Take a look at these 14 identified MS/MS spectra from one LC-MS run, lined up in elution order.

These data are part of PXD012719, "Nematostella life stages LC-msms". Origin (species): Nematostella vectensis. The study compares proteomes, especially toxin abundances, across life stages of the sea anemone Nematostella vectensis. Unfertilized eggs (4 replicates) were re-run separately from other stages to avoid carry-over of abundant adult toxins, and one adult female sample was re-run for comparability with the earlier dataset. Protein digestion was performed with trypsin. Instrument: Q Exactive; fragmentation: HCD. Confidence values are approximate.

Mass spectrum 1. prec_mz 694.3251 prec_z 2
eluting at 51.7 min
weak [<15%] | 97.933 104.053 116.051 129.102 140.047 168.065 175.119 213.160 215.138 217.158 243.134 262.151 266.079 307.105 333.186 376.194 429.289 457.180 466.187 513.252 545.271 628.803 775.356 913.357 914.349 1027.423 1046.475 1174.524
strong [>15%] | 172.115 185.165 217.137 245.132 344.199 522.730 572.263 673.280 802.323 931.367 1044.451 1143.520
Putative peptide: MLVIEEC[Carbamidomethyl]HNSR
Match confidence: 0.99
Molecular formula: C56H94N18O19S2 | Explained intensity: 90% | Bond coverage: 10 of 10 | Observed mass: 1386.636 Da
Annotated peaks: {"104.053": "imm(M)", "175.119": "y1", "185.165": "int LV-CO", "213.160": "int LV", "215.138": "int IE-CO", "217.137": "a2", "243.134": "int IE", "245.132": "b2", "262.151": "y2", "344.199": "b3", "376.194": "y3", "457.180": "y7-H2O^2", "466.187": "y7^2", "513.252": "y4", "522.730": "y8^2", "572.263": "y9^2", "628.803": "y10^2", "673.280": "y5", "802.323": "y6", "913.357": "y7-H2O", "914.349": "y7-NH3", "931.367": "y7", "1027.423": "y8-NH3", "1044.451": "y8", "1143.520": "y9"}

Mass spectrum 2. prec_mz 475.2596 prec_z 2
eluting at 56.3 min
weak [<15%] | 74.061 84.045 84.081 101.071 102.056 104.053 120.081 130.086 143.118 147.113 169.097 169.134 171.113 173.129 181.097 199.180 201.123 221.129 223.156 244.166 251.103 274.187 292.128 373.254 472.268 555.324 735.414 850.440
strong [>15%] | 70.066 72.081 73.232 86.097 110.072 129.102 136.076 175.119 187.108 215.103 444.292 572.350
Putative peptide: VDYQAVVR
Match confidence: 0.99
Molecular formula: C42H68N12O13 | Explained intensity: 56% | Bond coverage: 7 of 7 | Protein: S-adenosylmethionine synthase (NEMVEDRAFT_v1g181936, A7RTZ9) | Organism: Nematostella vectensis | Observed mass: 948.505 Da
Annotated peaks: {"72.081": "imm(V)", "84.045": "imm(Q-NH3)", "101.071": "imm(Q)", "136.076": "imm(Y)", "143.118": "int AV-CO", "171.113": "int AV", "175.119": "y1", "187.108": "a2", "215.103": "b2", "274.187": "y2", "292.128": "int YQ", "373.254": "y3", "444.292": "y4", "555.324": "y5-NH3", "572.350": "y5", "735.414": "y6", "850.440": "y7"}

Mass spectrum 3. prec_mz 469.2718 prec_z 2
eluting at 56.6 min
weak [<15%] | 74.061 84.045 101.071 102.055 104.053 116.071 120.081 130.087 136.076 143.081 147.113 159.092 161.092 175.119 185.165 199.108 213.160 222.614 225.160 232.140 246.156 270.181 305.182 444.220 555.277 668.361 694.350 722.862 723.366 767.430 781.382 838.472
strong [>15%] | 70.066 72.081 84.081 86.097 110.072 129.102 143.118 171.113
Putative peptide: VAVLSYSAK
Match confidence: 0.99
Molecular formula: C43H72N10O13 | Explained intensity: 72% | Bond coverage: 6 of 8 | Protein: Delta-aminolevulinic acid dehydratase (NEMVEDRAFT_v1g171543, A7SKC3) | Organism: Nematostella vectensis | Observed mass: 936.529 Da
Annotated peaks: {"72.081": "imm(V)", "84.081": "imm(K-NH3)", "86.097": "imm(L/I)", "129.102": "y1-H2O", "130.087": "y1-NH3", "136.076": "imm(Y)", "143.118": "a2", "147.113": "y1", "171.113": "b2", "185.165": "int VL-CO", "213.160": "int VL", "270.181": "b3", "305.182": "y3", "555.277": "y5", "668.361": "y6", "767.430": "y7", "838.472": "y8"}

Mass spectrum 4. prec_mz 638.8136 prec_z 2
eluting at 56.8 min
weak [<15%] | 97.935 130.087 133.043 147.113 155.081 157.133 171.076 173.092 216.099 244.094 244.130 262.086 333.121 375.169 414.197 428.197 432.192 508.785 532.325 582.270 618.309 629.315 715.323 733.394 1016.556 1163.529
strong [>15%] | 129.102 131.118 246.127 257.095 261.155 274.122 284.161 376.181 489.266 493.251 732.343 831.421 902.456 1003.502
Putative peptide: LC[Carbamidomethyl]TAVNELDNK
Match confidence: 0.99
Molecular formula: C52H89N15O20S | Explained intensity: 65% | Bond coverage: 9 of 10 | Observed mass: 1275.613 Da
Annotated peaks: {"129.102": "y1-H2O", "130.087": "y1-NH3", "133.043": "imm(C(cam))", "147.113": "y1", "155.081": "int TA-H2O", "173.092": "int TA", "216.099": "int NE-CO", "244.094": "int NE", "244.130": "y2-NH3", "246.127": "a2", "261.155": "y2", "262.086": "int C[Carbamidomethyl]T", "274.122": "b2", "333.121": "int C[Carbamidomethyl]TA", "375.169": "b3", "376.181": "y3", "414.197": "int AVNE", "428.197": "b4-H2O", "432.192": "int C[Carbamidomethyl]TAV", "489.266": "y4", "493.251": "y9-H2O^2", "582.270": "y10^2", "618.309": "y5", "715.323": "y6-NH3", "831.421": "y7", "902.456": "y8", "1003.502": "y9", "1163.529": "y10"}

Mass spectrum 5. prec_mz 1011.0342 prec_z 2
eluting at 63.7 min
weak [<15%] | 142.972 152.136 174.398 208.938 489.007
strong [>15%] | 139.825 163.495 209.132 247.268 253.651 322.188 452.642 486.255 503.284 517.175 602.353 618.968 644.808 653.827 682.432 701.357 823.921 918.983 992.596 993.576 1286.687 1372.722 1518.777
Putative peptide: ALHQQASHFGQTLVQLDK
Match confidence: 0.90
Molecular formula: C89H141N27O27 | Explained intensity: 39% | Bond coverage: 7 of 17 | Protein: Dynactin subunit 2 (NEMVEDRAFT_v1g242304, A7S251) | Organism: Nematostella vectensis | Observed mass: 2020.054 Da
Annotated peaks: {"322.188": "b3", "486.255": "y4-NH3", "503.284": "y4", "602.353": "y5", "644.808": "b12-H2O^2", "653.827": "b12^2", "701.357": "b13-H2O^2", "823.921": "b15^2", "918.983": "y16^2", "1372.722": "y12", "1518.777": "b14"}

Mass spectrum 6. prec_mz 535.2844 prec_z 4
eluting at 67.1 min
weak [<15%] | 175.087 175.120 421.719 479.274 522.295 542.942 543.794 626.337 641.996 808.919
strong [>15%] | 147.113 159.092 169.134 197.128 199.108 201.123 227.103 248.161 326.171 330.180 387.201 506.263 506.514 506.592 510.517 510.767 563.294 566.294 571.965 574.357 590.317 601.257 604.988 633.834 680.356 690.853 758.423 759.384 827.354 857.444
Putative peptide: VPEVPVHNSPSYIRPSGFR
Match confidence: 0.99
Molecular formula: C97H148N28O27 | Explained intensity: 74% | Bond coverage: 11 of 18 | Protein: Pyruvate carboxylase (NEMVEDRAFT_v1g178585, A7RIZ1) | Organism: Nematostella vectensis | Observed mass: 2137.108 Da
Annotated peaks: {"169.134": "a2", "175.120": "y1", "197.128": "b2", "199.108": "int PE-CO", "227.103": "int PE", "326.171": "b3", "506.592": "y13^3", "510.517": "y18^4", "510.767": "y18^4+i", "522.295": "b5", "563.294": "y5", "571.965": "y15^3", "590.317": "y10^2", "604.988": "y16^3", "633.834": "y11^2", "680.356": "y18^3", "690.853": "y12^2", "758.423": "b7", "759.384": "y13^2", "808.919": "y14^2", "857.444": "y15^2"}

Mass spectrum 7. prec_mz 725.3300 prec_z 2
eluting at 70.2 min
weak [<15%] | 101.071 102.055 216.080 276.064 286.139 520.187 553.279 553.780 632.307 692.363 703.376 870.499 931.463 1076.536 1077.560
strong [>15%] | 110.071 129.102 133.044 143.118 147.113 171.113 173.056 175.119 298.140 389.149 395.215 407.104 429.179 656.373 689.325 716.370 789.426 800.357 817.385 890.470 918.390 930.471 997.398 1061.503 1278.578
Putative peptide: IDC[Carbamidomethyl]MLQGPC[Carbamidomethyl]EVK
Match confidence: 0.99
Molecular formula: C59H100N16O20S3 | Explained intensity: 35% | Bond coverage: 6 of 11 | Protein: Uncharacterized protein (NEMVEDRAFT_v1g233472, A7SQI9) | Organism: Nematostella vectensis | Observed mass: 1448.645 Da
Annotated peaks: {"101.071": "imm(Q)", "102.055": "imm(E)", "129.102": "y1-H2O", "133.044": "imm(C(cam))", "147.113": "y1", "389.149": "b3", "407.104": "int DC[Carbamidomethyl]M", "520.187": "b4", "632.307": "y5", "689.325": "y6", "817.385": "y7", "930.471": "y8", "1061.503": "y9"}
Probably co-isolated: AVDSGETPPSVFSR, charge 2, m/z 724.85; its peaks: b2 171.113, y1 175.119, b3 286.139, y7 789.426, y8 890.470, y10 1076.536

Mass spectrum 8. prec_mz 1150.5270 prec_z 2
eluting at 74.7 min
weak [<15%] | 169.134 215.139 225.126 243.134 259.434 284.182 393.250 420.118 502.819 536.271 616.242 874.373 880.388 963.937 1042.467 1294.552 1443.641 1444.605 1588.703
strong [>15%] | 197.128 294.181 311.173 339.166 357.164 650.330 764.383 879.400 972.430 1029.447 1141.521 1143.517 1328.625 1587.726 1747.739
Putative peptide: ELNPVC[Carbamidomethyl]GSDGKTYDNPC[Carbamidomethyl]VFK
Match confidence: 0.90
Molecular formula: C98H150N26O34S2 | Explained intensity: 84% | Bond coverage: 14 of 19 | Protein: Kazal-like domain-containing protein (NEMVEDRAFT_v1g205537, A7S1Y8) | Organism: Nematostella vectensis | Observed mass: 2299.039 Da
Annotated peaks: {"169.134": "int PV-CO", "197.128": "int PV", "215.139": "a2", "225.126": "b2-H2O", "243.134": "b2", "294.181": "y2", "311.173": "int NPV", "339.166": "b3-H2O", "393.250": "y3", "420.118": "int C[Carbamidomethyl]GSD", "536.271": "b5-NH3", "616.242": "int PVC[Carbamidomethyl]GSD", "650.330": "y5", "764.383": "y6", "874.373": "b16^2", "879.400": "y7", "963.937": "y17-NH3^2", "972.430": "y17^2", "1029.447": "b10", "1042.467": "y8", "1141.521": "precursor-H2O^2", "1143.517": "y9", "1328.625": "y11", "1443.641": "y12", "1587.726": "y14", "1747.739": "b16"}

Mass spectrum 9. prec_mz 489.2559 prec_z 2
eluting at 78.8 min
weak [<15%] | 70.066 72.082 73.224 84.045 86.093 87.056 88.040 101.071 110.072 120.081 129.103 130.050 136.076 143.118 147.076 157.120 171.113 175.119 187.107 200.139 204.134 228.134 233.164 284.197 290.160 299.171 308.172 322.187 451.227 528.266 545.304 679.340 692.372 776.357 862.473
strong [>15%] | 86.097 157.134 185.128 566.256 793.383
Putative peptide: ALNIDEFR
Match confidence: 0.99
Molecular formula: C43H68N12O14 | Explained intensity: 76% | Bond coverage: 6 of 7 | Observed mass: 976.497 Da
Annotated peaks: {"84.045": "imm(E-H2O)", "86.097": "imm(L/I)", "87.056": "imm(N)", "88.040": "imm(D)", "120.081": "imm(F)", "157.134": "a2", "175.119": "y1", "185.128": "b2", "200.139": "int LN-CO", "228.134": "int LN", "299.171": "b3", "322.187": "y2", "451.227": "y3", "566.256": "y4", "679.340": "y5", "776.357": "y6-NH3", "793.383": "y6"}

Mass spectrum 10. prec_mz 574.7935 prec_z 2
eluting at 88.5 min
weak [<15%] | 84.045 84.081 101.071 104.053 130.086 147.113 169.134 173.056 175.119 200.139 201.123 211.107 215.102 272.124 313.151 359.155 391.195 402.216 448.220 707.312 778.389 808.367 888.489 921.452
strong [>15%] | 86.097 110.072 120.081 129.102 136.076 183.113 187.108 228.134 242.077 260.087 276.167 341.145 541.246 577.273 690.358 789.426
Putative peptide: LNLTC[Carbamidomethyl]VWDK
Match confidence: 0.95
Molecular formula: C51H81N13O15S | Explained intensity: 34% | Bond coverage: 5 of 8 | Protein: Vitellogenin (NEMVEDRAFT_v1g205229, A7S177) | Organism: Nematostella vectensis | Observed mass: 1147.572 Da
Annotated peaks: {"84.081": "imm(K-NH3)", "86.097": "imm(L/I)", "129.102": "y1-H2O", "130.086": "y1-NH3", "147.113": "y1", "200.139": "a2", "211.107": "b2-NH3", "228.134": "b2", "448.220": "y3", "707.312": "y5", "808.367": "y6", "921.452": "y7"}
Probably co-isolated: DGSVVLWDTR, charge 2, m/z 574.29; its peaks: b2 173.056, y1 175.119, b3 260.087, y2 276.167, b4 359.155, y3 391.195, y4 577.273, y5 690.358, y6 789.426, y7 888.489

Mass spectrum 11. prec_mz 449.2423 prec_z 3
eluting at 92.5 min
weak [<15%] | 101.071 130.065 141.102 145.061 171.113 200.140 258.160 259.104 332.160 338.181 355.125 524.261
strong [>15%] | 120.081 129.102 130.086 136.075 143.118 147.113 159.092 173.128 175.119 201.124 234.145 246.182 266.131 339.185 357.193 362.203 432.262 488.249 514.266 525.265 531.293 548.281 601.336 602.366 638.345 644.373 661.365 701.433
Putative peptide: SIQADGLLWGASK
Match confidence: 0.99
Molecular formula: C60H96N16O19 | Explained intensity: 52% | Bond coverage: 6 of 12 | Protein: Translation elongation factor EF1B beta/delta subunit guanine nucleotide exchange domain-containing protein (NEMVEDRAFT_v1g155941, A8DVB0) | Organism: Nematostella vectensis | Observed mass: 1344.705 Da
Annotated peaks: {"101.071": "imm(Q)", "129.102": "y1-H2O", "130.086": "y1-NH3", "143.118": "int GL-CO", "147.113": "y1", "159.092": "imm(W)", "171.113": "int GL", "173.128": "a2", "201.124": "b2", "234.145": "y2", "266.131": "y5-NH3^2", "357.193": "int LWG", "362.203": "y4", "548.281": "y5", "661.365": "y6"}

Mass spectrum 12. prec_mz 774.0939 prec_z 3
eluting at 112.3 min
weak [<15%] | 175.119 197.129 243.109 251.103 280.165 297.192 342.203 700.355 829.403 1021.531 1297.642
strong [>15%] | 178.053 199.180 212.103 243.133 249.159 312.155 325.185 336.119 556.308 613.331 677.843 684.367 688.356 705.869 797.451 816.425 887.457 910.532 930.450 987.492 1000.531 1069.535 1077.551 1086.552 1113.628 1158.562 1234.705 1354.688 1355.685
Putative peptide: LEVFAQQGNVPNIIIAGPPGTGK
Match confidence: 0.99
Molecular formula: C105H170N28O31 | Explained intensity: 61% | Bond coverage: 12 of 22 | Protein: Replication factor C subunit 2 (NEMVEDRAFT_v1g209082, A7SA25) | Organism: Nematostella vectensis | Observed mass: 2319.260 Da
Annotated peaks: {"197.129": "int VP", "212.103": "int PN", "243.133": "b2", "325.185": "int PNI", "342.203": "b3", "556.308": "y6", "613.331": "y7", "684.367": "y8", "688.356": "b6", "797.451": "y9", "816.425": "b7", "910.532": "y10", "987.492": "b9", "1069.535": "b10-NH3", "1086.552": "b10", "1234.705": "y13", "1297.642": "b12"}

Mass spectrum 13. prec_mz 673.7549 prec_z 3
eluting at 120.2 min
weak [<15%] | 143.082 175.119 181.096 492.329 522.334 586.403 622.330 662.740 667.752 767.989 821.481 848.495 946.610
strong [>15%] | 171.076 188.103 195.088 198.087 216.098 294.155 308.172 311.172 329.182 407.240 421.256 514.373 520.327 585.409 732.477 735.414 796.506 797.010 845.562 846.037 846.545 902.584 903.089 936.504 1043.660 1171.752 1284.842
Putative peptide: NTIVGHILKPTIFALLLR
Match confidence: 0.99
Molecular formula: C96H163N25O22 | Explained intensity: 89% | Bond coverage: 14 of 17 | Protein: Uncharacterized protein (NEMVEDRAFT_v1g247592, A7SV43) | Organism: Nematostella vectensis | Observed mass: 2018.243 Da
Annotated peaks: {"175.119": "y1", "188.103": "a2", "195.088": "int GH", "198.087": "b2-H2O", "216.098": "b2", "294.155": "int VGH", "308.172": "int GHI", "311.172": "b3-H2O", "329.182": "b3", "407.240": "int IVGH", "421.256": "int GHIL", "492.329": "int HILK", "514.373": "y4", "522.334": "y9^2", "585.409": "y5", "622.330": "b6", "667.752": "precursor-H2O^3", "732.477": "y6", "735.414": "b7", "767.989": "y13^2", "796.506": "y14^2", "797.010": "y14^2+i", "845.562": "y7", "846.037": "y15^2", "846.545": "y15^2+i", "848.495": "b8", "902.584": "y16^2", "903.089": "y16^2+i", "946.610": "y8", "1043.660": "y9", "1171.752": "y10", "1284.842": "y11"}

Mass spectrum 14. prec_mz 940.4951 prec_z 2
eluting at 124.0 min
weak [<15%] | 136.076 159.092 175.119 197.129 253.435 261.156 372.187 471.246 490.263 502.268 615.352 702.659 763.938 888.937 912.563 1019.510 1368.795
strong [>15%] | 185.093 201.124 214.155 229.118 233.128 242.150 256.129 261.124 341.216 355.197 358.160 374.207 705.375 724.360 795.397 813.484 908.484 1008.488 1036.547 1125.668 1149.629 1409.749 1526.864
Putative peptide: LDELPYLQIASFTQNK
Match confidence: 0.99
Molecular formula: C86H134N20O27 | Explained intensity: 68% | Bond coverage: 10 of 15 | Protein: Leucine-rich repeat-containing protein 23 (NEMVEDRAFT_v1g237728, A7REV6) | Organism: Nematostella vectensis | Observed mass: 1878.976 Da
Annotated peaks: {"136.076": "imm(Y)", "201.124": "a2", "214.155": "int LQ-CO", "229.118": "b2", "233.128": "int PY-CO", "242.150": "int LQ", "261.124": "int PY", "261.156": "y2", "358.160": "b3", "372.187": "y3-NH3", "374.207": "int LPY", "471.246": "b4", "490.263": "y4", "502.268": "int PYLQ", "615.352": "int PYLQI", "705.375": "y12^2", "724.360": "y6", "795.397": "y7", "908.484": "y8", "1019.510": "y9-NH3", "1036.547": "y9", "1149.629": "y10", "1409.749": "y12"}